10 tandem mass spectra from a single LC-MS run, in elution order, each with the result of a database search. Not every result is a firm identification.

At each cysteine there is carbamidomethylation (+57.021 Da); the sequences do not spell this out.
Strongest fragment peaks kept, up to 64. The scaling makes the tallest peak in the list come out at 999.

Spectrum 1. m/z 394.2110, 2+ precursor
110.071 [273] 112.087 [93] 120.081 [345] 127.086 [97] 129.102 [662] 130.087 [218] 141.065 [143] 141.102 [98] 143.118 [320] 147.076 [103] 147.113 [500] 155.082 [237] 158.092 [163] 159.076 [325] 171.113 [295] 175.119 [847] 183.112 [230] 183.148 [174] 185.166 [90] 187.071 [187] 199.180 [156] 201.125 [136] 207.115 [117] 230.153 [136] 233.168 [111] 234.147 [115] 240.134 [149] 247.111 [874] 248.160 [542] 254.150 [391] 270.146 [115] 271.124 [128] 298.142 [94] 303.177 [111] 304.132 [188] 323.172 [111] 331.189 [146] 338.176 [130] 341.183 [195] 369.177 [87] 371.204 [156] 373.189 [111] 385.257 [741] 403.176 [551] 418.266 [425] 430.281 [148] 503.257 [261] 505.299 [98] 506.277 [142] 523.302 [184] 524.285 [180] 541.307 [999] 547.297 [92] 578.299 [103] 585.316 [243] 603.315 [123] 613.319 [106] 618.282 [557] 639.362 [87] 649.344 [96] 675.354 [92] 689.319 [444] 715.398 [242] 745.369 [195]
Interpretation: unknown

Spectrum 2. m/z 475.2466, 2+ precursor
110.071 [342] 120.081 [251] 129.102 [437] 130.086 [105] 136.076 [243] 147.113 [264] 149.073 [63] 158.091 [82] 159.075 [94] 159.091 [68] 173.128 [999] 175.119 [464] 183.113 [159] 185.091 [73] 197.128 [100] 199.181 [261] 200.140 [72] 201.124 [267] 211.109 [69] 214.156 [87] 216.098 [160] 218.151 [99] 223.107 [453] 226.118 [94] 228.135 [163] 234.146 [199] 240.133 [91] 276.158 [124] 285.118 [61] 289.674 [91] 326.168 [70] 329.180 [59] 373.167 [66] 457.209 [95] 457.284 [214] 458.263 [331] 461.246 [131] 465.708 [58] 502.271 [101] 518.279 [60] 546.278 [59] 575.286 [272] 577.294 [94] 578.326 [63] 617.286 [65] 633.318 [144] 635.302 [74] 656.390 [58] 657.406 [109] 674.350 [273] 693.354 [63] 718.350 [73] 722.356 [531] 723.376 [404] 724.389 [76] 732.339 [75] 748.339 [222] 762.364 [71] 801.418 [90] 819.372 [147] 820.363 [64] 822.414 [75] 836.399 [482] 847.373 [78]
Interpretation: INFNNATR
Conf.: good
Calculated mass: 948.4777 Da
Bond coverage: 5 of 7
Order taken from the database: N5-T7
Peak labels:
110.071 [342] [n/a] 120.081 [251] [immonium F] 129.102 [437] [n/a] 130.086 [105] [n/a] 136.076 [243] [n/a] 147.113 [264] [n/a] 149.073 [63] [n/a] 158.091 [82] [y1-NH3] 159.075 [94] [n/a] 159.091 [68] [n/a] 173.128 [999] [n/a] 175.119 [464] [y1] 183.113 [159] [n/a] 185.091 [73] [n/a] 197.128 [100] [n/a] 199.181 [261] [n/a] 200.140 [72] [a2] 201.124 [267] [n/a] 211.109 [69] [b2-NH3] 214.156 [87] [n/a] 216.098 [160] [n/a] 218.151 [99] [n/a] 223.107 [453] [n/a] 226.118 [94] [n/a] 228.135 [163] [b2] 234.146 [199] [n/a] 240.133 [91] [n/a] 276.158 [124] [n/a] 285.118 [61] [n/a] 289.674 [91] [n/a] 326.168 [70] [n/a] 329.180 [59] [n/a] 373.167 [66] [n/a] 457.209 [95] [n/a] 457.284 [214] [n/a] 458.263 [331] [n/a] 461.246 [131] [y4] 465.708 [58] [n/a] 502.271 [101] [n/a] 518.279 [60] [n/a] 546.278 [59] [n/a] 575.286 [272] [y5] 577.294 [94] [n/a] 578.326 [63] [n/a] 617.286 [65] [n/a] 633.318 [144] [n/a] 635.302 [74] [n/a] 656.390 [58] [n/a] 657.406 [109] [n/a] 674.350 [273] [n/a] 693.354 [63] [n/a] 718.350 [73] [n/a] 722.356 [531] [y6] 723.376 [404] [n/a] 724.389 [76] [n/a] 732.339 [75] [n/a] 748.339 [222] [n/a] 762.364 [71] [n/a] 801.418 [90] [n/a] 819.372 [147] [y7-NH3] 820.363 [64] [n/a] 822.414 [75] [n/a] 836.399 [482] [y7] 847.373 [78] [n/a]

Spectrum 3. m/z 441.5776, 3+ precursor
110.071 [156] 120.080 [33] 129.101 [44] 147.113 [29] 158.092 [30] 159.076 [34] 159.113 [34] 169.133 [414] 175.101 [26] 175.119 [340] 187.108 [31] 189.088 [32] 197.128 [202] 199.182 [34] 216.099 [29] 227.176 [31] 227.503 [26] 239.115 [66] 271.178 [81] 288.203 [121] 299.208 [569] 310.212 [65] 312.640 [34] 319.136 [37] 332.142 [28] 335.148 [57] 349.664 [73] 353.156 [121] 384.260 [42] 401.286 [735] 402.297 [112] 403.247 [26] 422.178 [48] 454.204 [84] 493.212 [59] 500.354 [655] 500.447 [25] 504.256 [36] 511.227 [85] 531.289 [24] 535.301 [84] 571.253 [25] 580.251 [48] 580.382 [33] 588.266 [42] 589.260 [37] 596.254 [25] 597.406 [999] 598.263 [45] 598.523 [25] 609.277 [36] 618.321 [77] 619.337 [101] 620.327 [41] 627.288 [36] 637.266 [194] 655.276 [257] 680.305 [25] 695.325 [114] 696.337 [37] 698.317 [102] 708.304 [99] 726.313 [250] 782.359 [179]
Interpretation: unassigned

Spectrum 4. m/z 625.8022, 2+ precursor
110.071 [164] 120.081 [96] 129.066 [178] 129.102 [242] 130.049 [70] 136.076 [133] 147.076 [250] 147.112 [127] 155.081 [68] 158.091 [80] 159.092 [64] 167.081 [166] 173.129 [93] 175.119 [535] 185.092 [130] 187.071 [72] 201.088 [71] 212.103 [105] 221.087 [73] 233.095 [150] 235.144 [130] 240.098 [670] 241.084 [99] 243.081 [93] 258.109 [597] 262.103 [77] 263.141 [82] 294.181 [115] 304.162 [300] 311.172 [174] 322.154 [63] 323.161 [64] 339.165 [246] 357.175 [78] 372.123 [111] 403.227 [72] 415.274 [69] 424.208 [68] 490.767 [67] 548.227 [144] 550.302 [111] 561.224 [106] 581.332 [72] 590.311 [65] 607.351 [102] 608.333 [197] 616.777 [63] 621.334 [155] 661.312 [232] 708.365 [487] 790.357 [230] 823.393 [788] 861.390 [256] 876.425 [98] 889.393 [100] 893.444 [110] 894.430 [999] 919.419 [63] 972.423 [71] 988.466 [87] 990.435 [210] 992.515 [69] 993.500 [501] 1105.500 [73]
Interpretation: EQVGTDRFGNK
Conf.: tentative
Peak labels:
110.071 [164] [n/a] 120.081 [96] [immonium F] 129.066 [178] [n/a] 129.102 [242] [y1-H2O] 130.049 [70] [n/a] 136.076 [133] [n/a] 147.076 [250] [n/a] 147.112 [127] [y1] 155.081 [68] [n/a] 158.091 [80] [n/a] 159.092 [64] [n/a] 167.081 [166] [n/a] 173.129 [93] [n/a] 175.119 [535] [n/a] 185.092 [130] [n/a] 187.071 [72] [n/a] 201.088 [71] [n/a] 212.103 [105] [n/a] 221.087 [73] [n/a] 233.095 [150] [n/a] 235.144 [130] [n/a] 240.098 [670] [b2-H2O] 241.084 [99] [b2-NH3] 243.081 [93] [n/a] 258.109 [597] [b2] 262.103 [77] [n/a] 263.141 [82] [n/a] 294.181 [115] [n/a] 304.162 [300] [n/a] 311.172 [174] [y5^2] 322.154 [63] [n/a] 323.161 [64] [n/a] 339.165 [246] [b3-H2O] 357.175 [78] [b3] 372.123 [111] [n/a] 403.227 [72] [n/a] 415.274 [69] [n/a] 424.208 [68] [n/a] 490.767 [67] [n/a] 548.227 [144] [n/a] 550.302 [111] [n/a] 561.224 [106] [n/a] 581.332 [72] [n/a] 590.311 [65] [n/a] 607.351 [102] [n/a] 608.333 [197] [n/a] 616.777 [63] [n/a] 621.334 [155] [y5] 661.312 [232] [n/a] 708.365 [487] [n/a] 790.357 [230] [n/a] 823.393 [788] [n/a] 861.390 [256] [n/a] 876.425 [98] [y8-H2O] 889.393 [100] [n/a] 893.444 [110] [n/a] 894.430 [999] [y8] 919.419 [63] [n/a] 972.423 [71] [n/a] 988.466 [87] [n/a] 990.435 [210] [n/a] 992.515 [69] [n/a] 993.500 [501] [y9] 1105.500 [73] [n/a]
Apparently also in the isolation window: EMEAELEDER (2+, m/z 625.76): y1 175.119, y2 304.162, y4 548.227, y5 661.312, y6 790.357, y7 861.390, y8 990.435

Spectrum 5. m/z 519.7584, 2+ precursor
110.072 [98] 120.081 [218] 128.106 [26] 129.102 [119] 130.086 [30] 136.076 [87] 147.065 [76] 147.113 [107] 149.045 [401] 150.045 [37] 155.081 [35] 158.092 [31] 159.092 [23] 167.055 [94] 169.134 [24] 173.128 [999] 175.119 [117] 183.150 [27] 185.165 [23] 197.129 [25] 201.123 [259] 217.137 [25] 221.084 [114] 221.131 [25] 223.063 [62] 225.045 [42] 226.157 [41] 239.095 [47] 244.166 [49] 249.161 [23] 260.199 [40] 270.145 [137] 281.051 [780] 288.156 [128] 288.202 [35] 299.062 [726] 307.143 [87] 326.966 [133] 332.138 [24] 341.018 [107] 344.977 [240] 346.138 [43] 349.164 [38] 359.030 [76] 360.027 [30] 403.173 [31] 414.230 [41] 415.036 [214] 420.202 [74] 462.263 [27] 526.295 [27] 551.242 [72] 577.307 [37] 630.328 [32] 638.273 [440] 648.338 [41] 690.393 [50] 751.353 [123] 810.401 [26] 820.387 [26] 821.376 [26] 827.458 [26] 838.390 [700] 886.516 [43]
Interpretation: none found

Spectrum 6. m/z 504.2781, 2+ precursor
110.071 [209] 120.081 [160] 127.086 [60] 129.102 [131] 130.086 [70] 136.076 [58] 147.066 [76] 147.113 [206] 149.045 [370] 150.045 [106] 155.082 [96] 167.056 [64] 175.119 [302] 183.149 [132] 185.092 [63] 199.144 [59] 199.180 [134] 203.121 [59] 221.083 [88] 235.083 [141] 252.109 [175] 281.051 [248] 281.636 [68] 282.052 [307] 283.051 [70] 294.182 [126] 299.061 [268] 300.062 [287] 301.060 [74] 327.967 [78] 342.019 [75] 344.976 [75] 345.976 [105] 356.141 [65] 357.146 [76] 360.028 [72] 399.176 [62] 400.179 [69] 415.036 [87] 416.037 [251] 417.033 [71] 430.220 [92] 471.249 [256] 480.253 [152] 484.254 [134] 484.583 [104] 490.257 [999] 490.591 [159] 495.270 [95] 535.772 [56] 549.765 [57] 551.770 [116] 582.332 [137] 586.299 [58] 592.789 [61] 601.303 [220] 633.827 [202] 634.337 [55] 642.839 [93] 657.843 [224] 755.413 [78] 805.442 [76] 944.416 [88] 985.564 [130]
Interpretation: unknown

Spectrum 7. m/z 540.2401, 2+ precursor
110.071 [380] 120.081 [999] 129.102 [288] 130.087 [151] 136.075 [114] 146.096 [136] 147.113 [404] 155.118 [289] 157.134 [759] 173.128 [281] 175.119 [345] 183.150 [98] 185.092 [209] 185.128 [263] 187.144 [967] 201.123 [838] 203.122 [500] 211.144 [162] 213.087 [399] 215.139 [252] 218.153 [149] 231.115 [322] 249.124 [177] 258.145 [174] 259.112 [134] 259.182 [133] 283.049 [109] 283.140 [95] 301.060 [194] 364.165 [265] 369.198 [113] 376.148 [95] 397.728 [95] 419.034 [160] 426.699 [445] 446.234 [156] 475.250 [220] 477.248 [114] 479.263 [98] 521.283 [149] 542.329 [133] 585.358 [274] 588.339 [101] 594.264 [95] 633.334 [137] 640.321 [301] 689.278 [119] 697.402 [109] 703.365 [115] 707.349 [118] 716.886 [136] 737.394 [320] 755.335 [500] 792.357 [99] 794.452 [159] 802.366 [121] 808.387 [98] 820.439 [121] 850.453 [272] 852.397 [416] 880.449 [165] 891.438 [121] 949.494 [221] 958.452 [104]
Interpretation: no confident match

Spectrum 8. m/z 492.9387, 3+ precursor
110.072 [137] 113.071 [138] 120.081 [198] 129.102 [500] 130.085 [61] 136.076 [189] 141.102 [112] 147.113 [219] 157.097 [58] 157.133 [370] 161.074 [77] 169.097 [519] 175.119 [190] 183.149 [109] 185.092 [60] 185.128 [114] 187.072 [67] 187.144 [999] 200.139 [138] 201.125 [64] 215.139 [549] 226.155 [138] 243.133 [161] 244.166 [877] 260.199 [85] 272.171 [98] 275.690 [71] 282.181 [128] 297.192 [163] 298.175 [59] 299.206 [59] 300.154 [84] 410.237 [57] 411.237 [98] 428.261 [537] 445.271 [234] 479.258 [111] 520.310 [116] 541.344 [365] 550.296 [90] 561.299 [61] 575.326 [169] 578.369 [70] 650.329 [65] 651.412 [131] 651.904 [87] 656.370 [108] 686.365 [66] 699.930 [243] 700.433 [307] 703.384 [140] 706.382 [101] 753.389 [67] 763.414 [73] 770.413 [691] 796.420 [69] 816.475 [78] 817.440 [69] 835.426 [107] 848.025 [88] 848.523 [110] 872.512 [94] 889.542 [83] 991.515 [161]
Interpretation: none found

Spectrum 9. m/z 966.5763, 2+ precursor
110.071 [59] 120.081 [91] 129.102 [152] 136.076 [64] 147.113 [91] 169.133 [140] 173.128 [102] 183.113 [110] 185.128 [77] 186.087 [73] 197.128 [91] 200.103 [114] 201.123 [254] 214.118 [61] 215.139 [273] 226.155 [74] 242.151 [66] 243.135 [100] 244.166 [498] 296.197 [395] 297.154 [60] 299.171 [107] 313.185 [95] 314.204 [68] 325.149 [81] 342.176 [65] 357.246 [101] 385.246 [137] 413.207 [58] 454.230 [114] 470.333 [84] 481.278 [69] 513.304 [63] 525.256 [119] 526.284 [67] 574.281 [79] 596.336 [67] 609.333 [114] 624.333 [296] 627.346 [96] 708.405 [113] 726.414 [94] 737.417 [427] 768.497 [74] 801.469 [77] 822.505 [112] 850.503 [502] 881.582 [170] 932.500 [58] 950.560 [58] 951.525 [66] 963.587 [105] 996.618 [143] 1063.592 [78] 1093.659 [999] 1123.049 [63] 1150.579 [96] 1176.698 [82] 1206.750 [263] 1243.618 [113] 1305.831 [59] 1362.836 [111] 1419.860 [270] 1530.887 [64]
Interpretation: no peptide assigned
A peptide near this m/z would explain some peaks: VTIAQGGVLPNIQAVLLPK (2+, m/z 966.09): y1 147.113, b2 201.123, y2 244.166, y3 357.246, b4 385.246, y4 470.333, b5 513.304, b7 627.346, b8 726.414, y7 768.497, y8 881.582

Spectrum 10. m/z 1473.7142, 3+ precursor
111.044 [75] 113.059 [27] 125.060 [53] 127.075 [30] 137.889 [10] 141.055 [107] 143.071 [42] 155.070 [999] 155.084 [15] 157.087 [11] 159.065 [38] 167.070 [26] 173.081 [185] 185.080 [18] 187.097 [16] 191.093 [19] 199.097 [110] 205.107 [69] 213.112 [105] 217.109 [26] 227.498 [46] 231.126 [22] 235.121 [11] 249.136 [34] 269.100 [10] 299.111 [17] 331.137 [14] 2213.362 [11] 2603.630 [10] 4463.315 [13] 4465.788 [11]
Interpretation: unassigned

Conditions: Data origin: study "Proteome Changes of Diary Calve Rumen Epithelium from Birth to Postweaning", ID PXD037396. The sample under study is from Bos taurus. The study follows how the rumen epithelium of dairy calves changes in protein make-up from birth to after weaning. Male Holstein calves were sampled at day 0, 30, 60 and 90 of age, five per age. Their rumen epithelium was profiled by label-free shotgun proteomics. Conditions of this sample: strain: Holstein; material: rumen epithelium. The protease used was trypsin. Mass spectrometer Q Exactive HF, fragmentation HCD.